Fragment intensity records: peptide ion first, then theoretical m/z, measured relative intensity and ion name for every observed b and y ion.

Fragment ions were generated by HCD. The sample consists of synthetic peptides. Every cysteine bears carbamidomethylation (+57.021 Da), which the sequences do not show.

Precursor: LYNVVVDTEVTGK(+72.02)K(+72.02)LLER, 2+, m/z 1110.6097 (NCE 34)
175.119, 51 = y1
277.155, 42 = b2
304.162, 12 = y2
391.198, 100 = b3
417.246, 13 = y3
490.266, 37 = b4
530.330, 10 = y4
589.334, 14 = b5
730.446, 16 = y5
930.562, 7 = y6
987.583, 26 = y7
1088.631, 45 = y8
1187.699, 36 = y9
1316.742, 23 = y10
1417.790, 41 = y11
1532.817, 67 = y12
1631.885, 69 = y13
1730.953, 36 = y14

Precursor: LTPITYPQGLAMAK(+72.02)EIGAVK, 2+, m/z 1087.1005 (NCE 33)
147.113, 11 = y1
215.139, 7 = b2
246.181, 5 = y2
312.192, 44 = b3
317.218, 5 = y3
374.240, 11 = y4
425.276, 3 = b4
487.324, 10 = y5
526.324, 3 = b5
616.366, 7 = y6
689.387, 5 = b6
742.911, 15 = y14++
816.483, 9 = y7
824.442, 8 = y15++
887.520, 13 = y8
971.520, 2 = b9
980.035, 4 = y18++
1018.560, 16 = y9
1089.597, 21 = y10
1202.681, 5 = y11
1259.703, 25 = y12
1387.761, 6 = y13
1484.814, 100 = y14
1557.834, 3 = b14
1647.877, 10 = y15
1748.925, 11 = y16

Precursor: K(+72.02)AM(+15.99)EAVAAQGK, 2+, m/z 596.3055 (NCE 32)
147.113, 58 = y1
204.134, 67 = y2
272.160, 94 = b2
332.193, 45 = y3
403.230, 100 = y4
419.196, 57 = b3
430.713, 15 = b8++
474.267, 92 = y5
496.247, 27 = y10++
523.253, 9 = b10++
548.238, 61 = b4
573.336, 16 = y6
644.373, 17 = y7
773.415, 17 = y8
789.381, 18 = b7
860.418, 11 = b8
920.451, 52 = y9
991.488, 40 = y10

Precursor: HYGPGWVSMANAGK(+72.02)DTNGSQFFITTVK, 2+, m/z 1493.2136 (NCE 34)
147.113, 59 = y1
301.130, 93 = b2
448.277, 68 = y4
698.305, 100 = b6
797.373, 81 = b7

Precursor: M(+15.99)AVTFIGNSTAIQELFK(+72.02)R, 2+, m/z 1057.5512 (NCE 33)
175.119, 13 = y1
219.080, 30 = b2
318.148, 43 = b3
375.235, 7 = y2
419.196, 11 = b4
522.303, 11 = y3
566.264, 7 = b5
635.388, 12 = y4
679.348, 3 = b6
736.370, 1 = b7
764.430, 8 = y5
892.489, 19 = y6
1005.573, 13 = y7
1076.610, 15 = y8
1177.658, 18 = y9
1264.690, 22 = y10
1378.733, 21 = y11
1435.754, 100 = y12
1548.838, 42 = y13
1695.906, 17 = y14
1796.954, 25 = y15
1896.023, 2 = y16

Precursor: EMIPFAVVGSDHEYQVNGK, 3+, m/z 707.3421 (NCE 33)
147.113, 8 = y1
204.134, 19 = y2
261.090, 100 = b2
273.156, 3 = y5++
318.177, 37 = y3
374.174, 8 = b3
417.246, 16 = y4
487.738, 5 = y8++
545.252, 1 = y9++
545.304, 9 = y5
588.768, 4 = y10++
617.278, 21 = y11++
618.296, 3 = b5
666.813, 39 = y12++
689.333, 1 = b6
708.367, 20 = y6
716.347, 21 = y13++
751.865, 50 = y14++
825.400, 27 = y15++
837.410, 14 = y7
873.926, 49 = y16++
887.470, 1 = b8
930.468, 5 = y17++
974.469, 16 = y8
987.457, 1 = b18++
1089.496, 9 = y9
1176.528, 13 = y10
1233.549, 63 = y11
1332.618, 47 = y12
1431.686, 12 = y13
1502.723, 8 = y14
1649.792, 2 = y15

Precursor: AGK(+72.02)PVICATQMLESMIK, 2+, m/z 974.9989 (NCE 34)
129.066, 4 = b2
147.113, 7 = y1
260.197, 5 = y2
329.182, 100 = b3
391.237, 5 = y3
426.235, 8 = b4
478.269, 20 = y4
525.303, 12 = b5
607.312, 10 = y5
638.387, 5 = b6
720.396, 11 = y6
851.437, 12 = y7
979.495, 8 = y8
1080.543, 19 = y9
1151.580, 21 = y10

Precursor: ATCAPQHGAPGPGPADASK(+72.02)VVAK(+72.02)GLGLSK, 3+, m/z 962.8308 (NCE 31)
147.113, 25 = y1
173.092, 13 = b2
234.145, 45 = y2
347.229, 20 = y3
383.669, 12 = b7++
404.250, 47 = y4
423.258, 14 = y8++
517.334, 21 = y5
524.735, 5 = b11++
574.356, 100 = y6
622.385, 12 = y11++
766.330, 2 = b7
774.472, 37 = y7
778.849, 8 = b17++
823.352, 12 = b8
842.978, 5 = y16++
845.509, 85 = y8
871.488, 4 = y17++
894.389, 4 = b9
920.015, 5 = y18++
944.578, 91 = y9
948.525, 8 = y19++
997.052, 13 = y20++
1043.646, 56 = y10
1048.463, 3 = b11
1057.010, 1 = b22++
1129.611, 2 = y23++
1202.537, 2 = b13
1242.166, 6 = y25++
1243.762, 15 = y11
1277.685, 3 = y26++
1330.794, 16 = y12
1401.831, 12 = y13
1485.654, 1 = b16
1516.858, 6 = y14
1587.895, 2 = y15
1684.948, 1 = y16

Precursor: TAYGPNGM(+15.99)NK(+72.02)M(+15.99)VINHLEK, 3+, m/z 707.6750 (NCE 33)
147.113, 63 = y1
173.092, 100 = b2
276.155, 28 = y2
336.155, 15 = b3
389.239, 26 = y3
500.268, 9 = y8++
526.298, 26 = y4
600.326, 14 = y9++
640.341, 66 = y5
753.425, 58 = y6
759.376, 16 = y12++
816.398, 11 = y13++
852.494, 47 = y7
864.924, 47 = y14++
893.435, 58 = y15++
923.435, 11 = b16++
974.966, 14 = y16++
999.529, 40 = y8
1199.645, 13 = y9
1313.688, 20 = y10

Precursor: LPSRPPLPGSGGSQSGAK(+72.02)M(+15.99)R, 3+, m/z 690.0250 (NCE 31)
175.119, 25 = y1
211.144, 11 = b2
276.169, 9 = b5++
297.157, 4 = y4++
298.176, 7 = b3
322.154, 9 = y2
324.695, 19 = b6++
325.668, 1 = y5++
369.184, 2 = y6++
381.237, 3 = b7++
429.763, 3 = b8++
433.213, 2 = y7++
454.277, 12 = b4
458.274, 14 = b9++
476.729, 5 = y8++
501.790, 5 = b10++
505.240, 3 = y9++
522.270, 15 = y3
533.751, 2 = y10++
551.330, 7 = b5
558.812, 4 = b12++
577.267, 7 = y11++
602.328, 1 = b13++
605.778, 2 = y12++
648.383, 47 = b6
650.329, 40 = y5
654.304, 59 = y13++
666.357, 13 = b14++
709.873, 8 = b15++
737.361, 42 = y6
761.467, 100 = b7
807.899, 9 = y16++
865.420, 4 = y7
885.949, 3 = y17++
915.541, 9 = b9
929.465, 31 = y18++
947.478, 4 = b19++
952.452, 12 = y8
977.992, 21 = y19++
1002.573, 4 = b10
1009.473, 6 = y9
1059.595, 8 = b11
1066.495, 8 = y10
1116.616, 10 = b12
1153.527, 3 = y11
1203.648, 4 = b13
1210.548, 11 = y12
1307.601, 8 = y13

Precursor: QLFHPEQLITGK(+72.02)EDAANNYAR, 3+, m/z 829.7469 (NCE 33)
175.119, 30 = y1
242.150, 5 = b2
246.156, 15 = y2
389.218, 3 = b3
409.219, 10 = y3
440.719, 9 = b7++
497.261, 7 = b8++
523.262, 20 = y4
526.277, 11 = b4
612.286, 4 = y10++
637.305, 34 = y5
708.342, 58 = y6
752.373, 14 = b6
779.379, 67 = y7
880.431, 17 = b7
894.406, 100 = y8
993.515, 38 = b8
1023.449, 97 = y9
1106.599, 21 = b9
1207.647, 3 = b10
1223.565, 16 = y10
1264.668, 26 = b11
1280.587, 46 = y11
1381.634, 50 = y12
1494.718, 4 = y13

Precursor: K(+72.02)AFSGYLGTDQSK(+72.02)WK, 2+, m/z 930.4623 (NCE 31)
147.113, 31 = y1
272.160, 100 = b2
333.192, 20 = y2
419.229, 70 = b3
499.253, 5 = b9++
506.261, 8 = b4
533.308, 18 = y3
567.793, 3 = y9++
620.340, 14 = y4
620.796, 1 = b11++
649.325, 3 = y10++
721.352, 1 = y12++
726.346, 8 = b6
748.399, 28 = y5
794.886, 1 = y13++
830.404, 2 = y14++
839.430, 6 = b7
863.426, 18 = y6
896.451, 1 = b8
964.473, 16 = y7
997.499, 2 = b9
1021.495, 67 = y8
1112.526, 1 = b10
1134.579, 36 = y9
1240.584, 1 = b11
1297.642, 12 = y10
1327.616, 1 = b12
1354.664, 23 = y11
1441.696, 23 = y12
1588.764, 4 = y13
1659.801, 3 = y14